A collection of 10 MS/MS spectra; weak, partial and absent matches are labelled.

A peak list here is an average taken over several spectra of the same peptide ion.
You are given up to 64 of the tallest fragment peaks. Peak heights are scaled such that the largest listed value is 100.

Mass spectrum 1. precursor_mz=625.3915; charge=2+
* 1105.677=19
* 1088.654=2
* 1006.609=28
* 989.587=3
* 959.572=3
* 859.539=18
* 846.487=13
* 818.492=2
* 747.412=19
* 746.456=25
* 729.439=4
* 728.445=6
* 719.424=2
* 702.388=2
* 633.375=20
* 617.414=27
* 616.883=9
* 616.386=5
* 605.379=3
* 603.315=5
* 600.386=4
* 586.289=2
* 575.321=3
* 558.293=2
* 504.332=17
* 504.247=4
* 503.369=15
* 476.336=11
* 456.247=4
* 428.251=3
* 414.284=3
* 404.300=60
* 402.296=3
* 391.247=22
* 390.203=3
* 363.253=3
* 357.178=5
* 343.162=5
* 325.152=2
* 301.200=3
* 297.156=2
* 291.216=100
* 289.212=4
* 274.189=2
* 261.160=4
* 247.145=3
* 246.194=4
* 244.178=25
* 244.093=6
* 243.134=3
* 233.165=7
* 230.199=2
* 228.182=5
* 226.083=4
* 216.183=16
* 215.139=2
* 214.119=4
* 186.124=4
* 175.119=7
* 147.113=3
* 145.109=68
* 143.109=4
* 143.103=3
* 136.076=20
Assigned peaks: 291.216 = y1 +K(itraq4); 404.300 = y2 +I; 503.369 = y3 +V; 617.414 = y4 +N; 746.456 = y5 +E; 859.539 = y6 +L; 1006.609 = y7 +F; 244.178 = b1 +(itraq4)-V; 391.247 = b2 +F; 504.332 = b3 +L; 633.375 = b4 +E; 747.412 = b5 +N; 846.487 = b6 +V; 959.572 = b7 +I; 274.189 = y1-NH3; 600.386 = y4-NH3; 728.445 = y5-H2O; 989.587 = y7-NH3; 216.183 = a1; 363.253 = a2; 476.336 = a3; 605.379 = a4; 719.424 = a5; 818.492 = a6; 616.386 = p-H2O 2+; 616.883 = p-NH3 2+; 186.124 = int. NV-CO; 214.119 = int. NV; 215.139 = int. LE-CO; 226.083 = int. EN-H2O; 233.165 = int. FL-CO; 243.134 = int. LE; 244.093 = int. EN; 261.160 = int. FL; 325.152 = int. ENV-H2O; 343.162 = int. ENV; 357.178 = int. LEN; 390.203 = int. FLE; 456.247 = int. LENV; 504.247 = int. FLEN; 145.109 = whole tag; 729.439 = y5-H2O 13C
Candidate: (itraq4)-VFLENVIK(itraq4), high
Mods: an iTRAQ 4-plex tag on the N-terminus and an iTRAQ 4-plex tag on K8

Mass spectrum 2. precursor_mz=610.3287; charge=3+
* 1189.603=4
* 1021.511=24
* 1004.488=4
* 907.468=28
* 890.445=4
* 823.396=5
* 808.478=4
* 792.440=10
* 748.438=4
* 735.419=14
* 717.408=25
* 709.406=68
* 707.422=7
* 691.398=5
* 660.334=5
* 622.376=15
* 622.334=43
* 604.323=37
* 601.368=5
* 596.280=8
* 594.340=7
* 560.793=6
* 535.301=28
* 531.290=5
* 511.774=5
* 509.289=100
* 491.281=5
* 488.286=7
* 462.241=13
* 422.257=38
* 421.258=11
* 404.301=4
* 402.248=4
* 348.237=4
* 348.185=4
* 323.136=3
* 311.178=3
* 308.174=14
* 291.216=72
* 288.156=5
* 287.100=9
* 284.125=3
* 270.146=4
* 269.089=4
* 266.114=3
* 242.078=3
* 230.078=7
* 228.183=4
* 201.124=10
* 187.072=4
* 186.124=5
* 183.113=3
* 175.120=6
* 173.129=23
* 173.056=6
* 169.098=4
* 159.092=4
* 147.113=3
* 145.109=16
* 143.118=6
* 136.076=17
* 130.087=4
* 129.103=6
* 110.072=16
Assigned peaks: 291.216 = y1 +K(itraq4); 422.257 = y2 +M; 509.289 = y3 +S; 622.376 = y4 +I; 709.406 = y5 +S; 808.478 = y6 +V; 308.174 = b1 +(itraq4)-Y; 421.258 = b2 +L; 535.301 = b3 +N; 622.334 = b4 +S; 735.419 = b5 +I; 792.440 = b6 +G; 907.468 = b7 +D; 1021.511 = b8 +N; 491.281 = y3-H2O; 691.398 = y5-H2O; 717.408 = b5-H2O; 890.445 = b7-NH3; 1004.488 = b8-NH3; 1189.603 = b10-H2O; 594.340 = a4; 707.422 = a5; 173.056 = int. GD; 173.129 = int. SI-CO; 183.113 = int. SI-H2O; 201.124 = int. SI; 230.078 = int. DN; 270.146 = int. SIS-H2O; 287.100 = int. GDN; 288.156 = int. SIS; 136.076 = Imm-Y; 145.109 = whole tag
Candidate: (itraq4)-YLNSIGDNVSISMK(itraq4), high
Mods: an iTRAQ 4-plex tag on the N-terminus and an iTRAQ 4-plex tag on K14

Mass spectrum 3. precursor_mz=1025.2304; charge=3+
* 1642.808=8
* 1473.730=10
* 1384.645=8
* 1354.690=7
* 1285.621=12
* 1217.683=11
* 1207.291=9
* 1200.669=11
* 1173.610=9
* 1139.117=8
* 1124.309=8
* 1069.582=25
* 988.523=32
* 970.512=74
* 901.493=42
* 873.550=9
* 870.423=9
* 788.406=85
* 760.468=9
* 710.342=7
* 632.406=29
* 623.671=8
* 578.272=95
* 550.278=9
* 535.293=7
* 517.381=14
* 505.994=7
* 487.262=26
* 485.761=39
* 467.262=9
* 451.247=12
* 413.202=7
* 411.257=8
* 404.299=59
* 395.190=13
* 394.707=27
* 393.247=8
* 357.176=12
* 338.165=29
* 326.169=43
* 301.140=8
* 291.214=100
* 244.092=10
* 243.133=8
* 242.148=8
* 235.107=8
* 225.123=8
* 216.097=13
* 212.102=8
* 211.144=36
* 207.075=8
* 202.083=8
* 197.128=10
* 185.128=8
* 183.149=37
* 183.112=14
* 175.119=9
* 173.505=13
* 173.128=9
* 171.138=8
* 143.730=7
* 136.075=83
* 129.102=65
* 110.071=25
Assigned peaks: 291.214 = y1 +K(itraq4); 404.299 = y2 +I; 517.381 = y3 +I; 632.406 = y4 +D; 760.468 = y5 +Q; 873.550 = y6 +I; 1217.683 = y9 +TNE; 578.272 = b4; 788.406 = b6 +PL; 901.493 = b7 +L; 988.523 = b8 +S; 1200.669 = b10 +VL; 970.512 = b8-H2O; 1069.582 = b9-H2O; 550.278 = a4; 183.149 = int. PL-CO; 211.144 = int. PL; 216.097 = int. TN; 225.123 = int. EI-H2O; 242.148 = int. IQ; 243.133 = int. EI; 244.092 = int. NE; 326.169 = int. PLD; 357.176 = int. NEI; 411.257 = int. PLLS; 413.202 = int. PLDS
Candidate: (itraq4)-TTC(cam)APLLSVLMPLDSLTNEIQDIIK(itraq4), high
Mods: an iTRAQ 4-plex tag on the N-terminus, carbamidomethylation on C3 and an iTRAQ 4-plex tag on K25

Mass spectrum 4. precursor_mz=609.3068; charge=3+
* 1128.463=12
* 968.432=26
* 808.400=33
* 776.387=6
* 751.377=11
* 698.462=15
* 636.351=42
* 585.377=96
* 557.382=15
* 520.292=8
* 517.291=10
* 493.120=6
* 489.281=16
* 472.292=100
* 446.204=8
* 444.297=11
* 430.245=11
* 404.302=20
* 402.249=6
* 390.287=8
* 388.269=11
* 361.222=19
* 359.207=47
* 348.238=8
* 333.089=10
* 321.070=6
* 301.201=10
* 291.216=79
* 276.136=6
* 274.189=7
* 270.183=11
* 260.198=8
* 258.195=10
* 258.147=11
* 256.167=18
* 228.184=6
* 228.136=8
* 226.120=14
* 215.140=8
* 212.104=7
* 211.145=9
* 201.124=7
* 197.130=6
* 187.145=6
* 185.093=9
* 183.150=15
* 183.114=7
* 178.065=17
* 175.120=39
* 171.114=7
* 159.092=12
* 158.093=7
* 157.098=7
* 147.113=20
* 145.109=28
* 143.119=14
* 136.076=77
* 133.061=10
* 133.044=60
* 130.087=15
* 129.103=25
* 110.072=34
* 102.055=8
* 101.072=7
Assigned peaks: 175.120 = y1 +R; 274.189 = y2 +V; 361.222 = y3 +S; 489.281 = y4 +Q; 636.351 = y5 +F; 751.377 = y6 +D; 808.400 = y7 +G; 968.432 = y8 +C(cam); 1128.463 = y9 +C(cam); 359.207 = b2 +(itraq4)-VD; 472.292 = b3 +L; 585.377 = b4 +L; 698.462 = b5 +I; 158.093 = y1-NH3; 444.297 = a3; 557.382 = a4; 333.089 = int. C(cam)GD; 493.120 = int. C(cam)C(cam)GD; 101.072 = Imm-Q; 133.044 = Imm-C(cam); 145.109 = whole tag
Candidate: (itraq4)-VDLLIC(cam)C(cam)GDFQSVR, high
Mods: an iTRAQ 4-plex tag on the N-terminus, carbamidomethylation on C6 and carbamidomethylation on C7

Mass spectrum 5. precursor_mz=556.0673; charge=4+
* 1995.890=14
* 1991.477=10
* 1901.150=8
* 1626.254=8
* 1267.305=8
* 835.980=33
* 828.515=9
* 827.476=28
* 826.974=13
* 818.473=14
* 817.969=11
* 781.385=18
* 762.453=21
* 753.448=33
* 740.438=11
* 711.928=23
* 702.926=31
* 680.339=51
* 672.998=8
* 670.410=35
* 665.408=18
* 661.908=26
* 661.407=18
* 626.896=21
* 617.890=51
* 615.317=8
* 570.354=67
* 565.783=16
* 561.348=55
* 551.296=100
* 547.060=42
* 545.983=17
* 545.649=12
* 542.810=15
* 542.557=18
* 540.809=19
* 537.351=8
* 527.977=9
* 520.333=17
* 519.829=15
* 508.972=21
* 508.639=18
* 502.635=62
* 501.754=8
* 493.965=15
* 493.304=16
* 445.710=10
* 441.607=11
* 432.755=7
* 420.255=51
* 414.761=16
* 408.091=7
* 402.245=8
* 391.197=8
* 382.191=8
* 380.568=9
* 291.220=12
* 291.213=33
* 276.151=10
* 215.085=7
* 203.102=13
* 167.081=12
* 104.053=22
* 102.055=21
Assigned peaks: 291.213 = y1 +K(itraq4); 420.255 = y2 +E; 551.296 = y3 +M; 276.151 = y3 2+; 680.339 = y4 +E; 781.385 = y5 +T; 391.197 = y5 2+; 828.515 = b5; 414.761 = b5 2+; 519.829 = b7 2+ +PL; 570.354 = b8 2+ +T; 626.896 = b9 2+ +I; 670.410 = b10 2+ +S; 835.980 = b13 2+ +TTE; 402.245 = y2-H2O; 382.191 = y5-H2O 2+; 561.348 = b8-H2O 2+; 617.890 = b9-H2O 2+; 661.407 = b10-H2O 2+; 711.928 = b11-H2O 2+; 762.453 = b12-H2O 2+; 826.974 = b13-H2O 2+; 203.102 = int. TT; 102.055 = Imm-E; 104.053 = Imm-M; 520.333 = b7 2+ 13C; 661.908 = b10-H2O 2+ 13C
Candidate: (itraq4)-TK(itraq4)VPNPLTISTTEMEK(itraq4), high
Mods: an iTRAQ 4-plex tag on the N-terminus, an iTRAQ 4-plex tag on K2 and an iTRAQ 4-plex tag on K16

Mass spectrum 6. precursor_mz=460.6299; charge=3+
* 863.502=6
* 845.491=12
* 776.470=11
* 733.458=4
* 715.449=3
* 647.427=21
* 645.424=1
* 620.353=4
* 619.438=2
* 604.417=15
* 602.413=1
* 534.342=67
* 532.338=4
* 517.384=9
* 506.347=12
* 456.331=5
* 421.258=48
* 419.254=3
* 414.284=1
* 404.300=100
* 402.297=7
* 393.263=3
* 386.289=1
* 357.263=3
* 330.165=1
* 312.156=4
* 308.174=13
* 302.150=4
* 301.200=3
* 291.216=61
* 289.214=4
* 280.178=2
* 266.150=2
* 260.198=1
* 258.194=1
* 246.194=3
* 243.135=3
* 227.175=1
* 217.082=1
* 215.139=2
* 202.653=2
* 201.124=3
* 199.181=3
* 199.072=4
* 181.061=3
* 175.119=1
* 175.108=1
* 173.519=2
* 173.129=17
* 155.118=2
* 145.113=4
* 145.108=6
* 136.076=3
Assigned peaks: 291.216 = y1 +K(itraq4); 404.300 = y2 +L; 202.653 = y2 2+; 517.384 = y3 +I; 604.417 = y4 +S; 733.458 = y5 +E; 308.174 = b1 +(itraq4)-Y; 421.258 = b2 +L; 534.342 = b3 +I; 647.427 = b4 +L; 776.470 = b5 +E; 863.502 = b6 +S; 386.289 = y2-H2O; 715.449 = y5-H2O; 845.491 = b6-H2O; 280.178 = a1; 393.263 = a2; 506.347 = a3; 619.438 = a4; 173.129 = int. SI-CO; 199.072 = int. ES-H2O; 199.181 = int. LI-CO; 201.124 = int. SI; 215.139 = int. LE-CO; 217.082 = int. ES; 227.175 = int. LI; 243.135 = int. LE; 312.156 = int. LES-H2O; 330.165 = int. LES; 136.076 = Imm-Y; 145.108 = whole tag
Candidate: (itraq4)-YLILESILK(itraq4), high
Mods: an iTRAQ 4-plex tag on the N-terminus and an iTRAQ 4-plex tag on K9

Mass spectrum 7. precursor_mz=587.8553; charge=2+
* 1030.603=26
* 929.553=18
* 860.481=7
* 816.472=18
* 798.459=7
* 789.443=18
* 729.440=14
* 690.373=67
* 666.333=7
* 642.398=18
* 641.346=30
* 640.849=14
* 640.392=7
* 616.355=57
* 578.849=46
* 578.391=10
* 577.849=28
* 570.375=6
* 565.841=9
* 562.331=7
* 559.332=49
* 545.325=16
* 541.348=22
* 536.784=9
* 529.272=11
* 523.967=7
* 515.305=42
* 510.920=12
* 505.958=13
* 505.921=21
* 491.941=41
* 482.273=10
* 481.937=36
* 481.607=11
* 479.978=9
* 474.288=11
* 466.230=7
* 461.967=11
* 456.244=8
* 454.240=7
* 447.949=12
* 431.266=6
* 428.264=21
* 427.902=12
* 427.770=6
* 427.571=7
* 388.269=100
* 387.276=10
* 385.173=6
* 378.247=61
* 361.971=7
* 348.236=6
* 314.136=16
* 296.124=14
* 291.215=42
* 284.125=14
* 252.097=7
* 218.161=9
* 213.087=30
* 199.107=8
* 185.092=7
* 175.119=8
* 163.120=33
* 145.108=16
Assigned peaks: 291.215 = y1 +K(itraq4); 378.247 = y2 +S; 515.305 = y3 +H; 616.355 = y4 +T; 729.440 = y5 +L; 816.472 = y6 +S; 929.553 = y7 +L; 798.459 = y6-H2O; 428.264 = b3-H2O; 541.348 = b4-H2O; 642.398 = b5-H2O; 218.161 = a1; 578.849 = p-H2O 2+; 145.108 = whole tag
Candidate: (itraq4)-TLSLTHSK(itraq4), high
Mods: an iTRAQ 4-plex tag on the N-terminus and an iTRAQ 4-plex tag on K8

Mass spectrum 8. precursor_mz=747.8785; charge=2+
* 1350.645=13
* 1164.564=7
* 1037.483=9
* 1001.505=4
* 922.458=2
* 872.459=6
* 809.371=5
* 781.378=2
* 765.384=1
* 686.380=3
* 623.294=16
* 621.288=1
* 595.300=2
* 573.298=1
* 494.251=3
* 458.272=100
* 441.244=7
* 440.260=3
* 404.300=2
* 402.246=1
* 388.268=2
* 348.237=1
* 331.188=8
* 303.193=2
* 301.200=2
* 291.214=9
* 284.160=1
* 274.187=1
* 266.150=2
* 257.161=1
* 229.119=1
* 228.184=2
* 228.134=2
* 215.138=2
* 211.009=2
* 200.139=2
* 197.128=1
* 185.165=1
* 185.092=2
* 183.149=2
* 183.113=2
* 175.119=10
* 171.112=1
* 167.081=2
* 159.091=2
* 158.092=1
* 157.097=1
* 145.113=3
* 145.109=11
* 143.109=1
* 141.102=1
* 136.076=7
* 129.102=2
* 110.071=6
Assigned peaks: 175.119 = y1 +R; 274.187 = y2 +V; 458.272 = y4 +PS; 573.298 = y5 +D; 686.380 = y6 +L; 872.459 = y7 +W; 1001.505 = y8 +E; 1164.564 = y9 +Y; 331.188 = b1 +(itraq4)-W; 494.251 = b2 +Y; 623.294 = b3 +E; 809.371 = b4 +W; 922.458 = b5 +L; 1037.483 = b6 +D; 158.092 = y1-NH3; 257.161 = y2-NH3; 440.260 = y4-H2O; 441.244 = y4-NH3; 303.193 = a1; 595.300 = a3; 781.378 = a4; 157.097 = int. PS-CO; 167.081 = int. PS-H2O; 185.092 = int. PS; 229.119 = int. LD; 266.150 = int. PSV-H2O; 284.160 = int. PSV; 136.076 = Imm-Y; 159.091 = Imm-W; 145.109 = whole tag
Candidate: (itraq4)-WYEWLDPSVR, high
Mods: an iTRAQ 4-plex tag on the N-terminus

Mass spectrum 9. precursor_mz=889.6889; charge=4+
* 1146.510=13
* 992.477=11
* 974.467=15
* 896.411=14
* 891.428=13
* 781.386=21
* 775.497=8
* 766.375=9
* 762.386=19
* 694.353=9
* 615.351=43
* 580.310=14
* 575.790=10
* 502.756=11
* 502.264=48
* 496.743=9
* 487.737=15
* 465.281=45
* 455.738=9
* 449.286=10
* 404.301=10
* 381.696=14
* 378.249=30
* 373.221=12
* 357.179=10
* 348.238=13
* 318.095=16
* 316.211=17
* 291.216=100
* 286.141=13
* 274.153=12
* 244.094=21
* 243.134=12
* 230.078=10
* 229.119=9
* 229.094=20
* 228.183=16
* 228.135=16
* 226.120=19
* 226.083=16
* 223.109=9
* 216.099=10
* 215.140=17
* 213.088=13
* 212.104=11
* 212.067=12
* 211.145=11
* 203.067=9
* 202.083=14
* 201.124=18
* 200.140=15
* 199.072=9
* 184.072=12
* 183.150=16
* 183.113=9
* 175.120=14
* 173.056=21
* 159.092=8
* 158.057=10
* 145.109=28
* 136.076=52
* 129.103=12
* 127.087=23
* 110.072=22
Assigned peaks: 291.216 = y1 +K(itraq4); 348.238 = y2 +G; 449.286 = y3 +T; 766.375 = y6 +SDD; 575.790 = b8 2+; 318.095 = int. SDD; 110.072 = Imm-H; 136.076 = Imm-Y; 145.109 = whole tag
Candidate: (itraq4)-YHITQTDFIIGMLAC(cam)SPQINNDISDDTGK(itraq4), low

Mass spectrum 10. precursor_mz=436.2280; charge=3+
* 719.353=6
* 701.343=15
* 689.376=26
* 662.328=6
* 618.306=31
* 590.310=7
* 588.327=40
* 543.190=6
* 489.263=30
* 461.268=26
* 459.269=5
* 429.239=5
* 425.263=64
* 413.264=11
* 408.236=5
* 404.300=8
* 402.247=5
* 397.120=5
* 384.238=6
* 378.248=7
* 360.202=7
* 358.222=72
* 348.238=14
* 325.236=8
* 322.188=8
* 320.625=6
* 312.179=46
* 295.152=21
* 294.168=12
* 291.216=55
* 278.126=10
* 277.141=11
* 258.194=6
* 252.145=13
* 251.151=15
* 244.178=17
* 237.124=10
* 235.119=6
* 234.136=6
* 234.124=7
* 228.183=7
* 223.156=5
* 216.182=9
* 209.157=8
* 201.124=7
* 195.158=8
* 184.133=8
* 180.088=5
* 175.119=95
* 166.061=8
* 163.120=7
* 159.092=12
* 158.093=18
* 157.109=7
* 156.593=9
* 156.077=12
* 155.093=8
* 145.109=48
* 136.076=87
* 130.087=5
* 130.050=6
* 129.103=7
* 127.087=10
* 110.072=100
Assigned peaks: 175.119 = y1 +R; 312.179 = y2 +H; 156.593 = y2 2+; 425.263 = y3 +I; 588.327 = y4 +Y; 689.376 = y5 +T; 244.178 = b1 +(itraq4)-V; 358.222 = b2 +N; 489.263 = b3 +M; 618.306 = b4 +E; 719.353 = b5 +T; 157.109 = y1-H2O; 158.093 = y1-NH3; 294.168 = y2-H2O; 295.152 = y2-NH3; 408.236 = y3-NH3; 701.343 = b5-H2O; 216.182 = a1; 461.268 = a3; 590.310 = a4; 223.156 = int. IH-CO; 251.151 = int. IH; 110.072 = Imm-H; 136.076 = Imm-Y; 145.109 = whole tag
Candidate: (itraq4)-VNMETYIHR, high
Mods: an iTRAQ 4-plex tag on the N-terminus

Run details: The sample under study is from Plasmodium falciparum. Fragmentation mode: HCD.